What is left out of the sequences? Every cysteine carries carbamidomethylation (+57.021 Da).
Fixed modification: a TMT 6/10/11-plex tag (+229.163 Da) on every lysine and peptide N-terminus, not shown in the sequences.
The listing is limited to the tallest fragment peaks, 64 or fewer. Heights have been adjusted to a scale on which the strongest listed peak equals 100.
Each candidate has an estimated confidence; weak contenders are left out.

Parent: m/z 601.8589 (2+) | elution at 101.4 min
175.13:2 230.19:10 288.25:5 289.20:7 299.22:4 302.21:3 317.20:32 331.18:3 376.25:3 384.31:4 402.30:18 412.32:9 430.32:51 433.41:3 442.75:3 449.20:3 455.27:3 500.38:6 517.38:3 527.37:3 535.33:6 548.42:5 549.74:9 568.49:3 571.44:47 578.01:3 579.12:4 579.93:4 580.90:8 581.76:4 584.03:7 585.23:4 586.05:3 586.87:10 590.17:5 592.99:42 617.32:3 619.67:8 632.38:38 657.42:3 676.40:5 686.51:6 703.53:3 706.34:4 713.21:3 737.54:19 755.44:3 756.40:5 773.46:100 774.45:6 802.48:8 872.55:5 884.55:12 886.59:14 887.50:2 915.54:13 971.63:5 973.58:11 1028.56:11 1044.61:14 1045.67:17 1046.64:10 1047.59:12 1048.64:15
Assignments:
| m/z | ion |
|---|---|
| 175.13 | y1 +R |
| 288.25 | y2 +L |
| 500.38 | y4 +VL |
| 571.44 | y5 +A |
| 872.55 | y7 +WN[Deamidated] |
| 331.18 | b1 +T |
| 517.38 | b2 +W |
| 632.38 | b3 +N[Deamidated] |
| 703.53 | b4 +A |
| 802.48 | b5 +V |
| 915.54 | b6 +L |
| 1028.56 | b7 +L |
| 384.31 | y3-NH3 |
| 592.99 | prec-H2O++ |
Suggested sequence: TWN[Deamidated]AVLLR
Confidence: 0.95
Other candidates: n/a
PTMs: deamidation on N3
Chemical formula: C53[13C]4H92N13[15N]O14
Calculated monoisotopic mass: 1201.7022 Da
Precursor mass error: +0.9 ppm
Share of listed intensity explained: 27%
Bonds covered: 7 of 7
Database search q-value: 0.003
Source protein: UDP-glucose 4-epimerase (GALE, Q14376)
Residues: 177-184
Organism: Homo sapiens
Residues whose order the peaks leave open: none

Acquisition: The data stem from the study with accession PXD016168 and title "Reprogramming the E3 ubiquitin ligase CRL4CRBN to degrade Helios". Species sampled: Homo sapiens. Enzyme used for proteolysis: trypsin. Note that the data were acquired on Orbitrap Fusion Lumos with CID fragmentation. The fragment scans are low resolution (about ±0.5 m/z).